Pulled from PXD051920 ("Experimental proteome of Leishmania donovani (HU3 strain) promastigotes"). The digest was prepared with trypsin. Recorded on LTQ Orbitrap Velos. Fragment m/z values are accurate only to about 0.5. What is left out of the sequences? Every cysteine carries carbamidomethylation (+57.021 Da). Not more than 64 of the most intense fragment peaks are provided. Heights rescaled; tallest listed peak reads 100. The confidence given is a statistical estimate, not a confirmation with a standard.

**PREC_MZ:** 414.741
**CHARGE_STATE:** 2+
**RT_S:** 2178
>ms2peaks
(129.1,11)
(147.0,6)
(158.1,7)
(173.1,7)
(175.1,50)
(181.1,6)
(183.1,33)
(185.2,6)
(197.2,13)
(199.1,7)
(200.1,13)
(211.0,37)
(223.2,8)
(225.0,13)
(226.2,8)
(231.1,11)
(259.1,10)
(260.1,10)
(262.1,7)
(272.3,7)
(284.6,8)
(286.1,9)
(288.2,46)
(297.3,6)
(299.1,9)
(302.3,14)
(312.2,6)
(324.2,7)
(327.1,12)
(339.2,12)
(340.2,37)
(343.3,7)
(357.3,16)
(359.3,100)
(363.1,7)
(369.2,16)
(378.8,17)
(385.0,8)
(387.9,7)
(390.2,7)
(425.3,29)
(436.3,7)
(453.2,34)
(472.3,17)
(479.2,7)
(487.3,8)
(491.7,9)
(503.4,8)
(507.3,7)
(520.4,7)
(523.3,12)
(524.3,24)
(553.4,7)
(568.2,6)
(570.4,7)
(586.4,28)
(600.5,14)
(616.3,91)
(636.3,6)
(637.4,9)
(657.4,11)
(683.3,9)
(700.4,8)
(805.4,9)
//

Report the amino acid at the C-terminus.
Arginine, i.e. R.

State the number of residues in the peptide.
7 residues long.

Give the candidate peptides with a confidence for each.
QNNLAIR
How sure: secure, 99%

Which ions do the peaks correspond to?
158.1 y1-NH3
175.1 y1
225.0 b2-H2O
288.2 y2
339.2 b3-H2O
340.2 b3-NH3
357.3 b3
359.3 y3
453.2 b4-NH3
472.3 y4
523.3 b5-H2O
524.3 b5-NH3
586.4 y5
636.3 b6-H2O
637.4 b6-NH3
683.3 y6-NH3
700.4 y6

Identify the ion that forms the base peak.
m/z 359.3: y3, the last 3 residues (AIR), charge 1+.

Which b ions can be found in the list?
b3.